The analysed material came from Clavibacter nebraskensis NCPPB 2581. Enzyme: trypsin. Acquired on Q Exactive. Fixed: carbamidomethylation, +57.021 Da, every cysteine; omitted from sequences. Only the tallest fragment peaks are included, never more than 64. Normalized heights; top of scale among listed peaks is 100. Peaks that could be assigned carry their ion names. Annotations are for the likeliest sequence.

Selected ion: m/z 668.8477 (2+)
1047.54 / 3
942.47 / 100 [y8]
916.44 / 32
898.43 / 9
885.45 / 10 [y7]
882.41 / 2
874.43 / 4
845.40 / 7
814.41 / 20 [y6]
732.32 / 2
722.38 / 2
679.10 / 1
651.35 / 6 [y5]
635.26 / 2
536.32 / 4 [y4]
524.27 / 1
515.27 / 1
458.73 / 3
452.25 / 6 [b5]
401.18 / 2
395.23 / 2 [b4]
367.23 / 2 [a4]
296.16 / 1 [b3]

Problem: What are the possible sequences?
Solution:
1. [Gln->pyro-Glu]-QLAVGAYDTLFR [secure]

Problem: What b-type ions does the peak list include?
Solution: b3, b4 and b5.

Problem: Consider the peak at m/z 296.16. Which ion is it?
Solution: The peak at m/z 296.16 is the ion b3, which here means the first 3 residues (QLA), charge 1+.

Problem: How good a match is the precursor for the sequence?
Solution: Expected m/z 668.8484; deviation -1.1 ppm.

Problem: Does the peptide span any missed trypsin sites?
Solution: None present.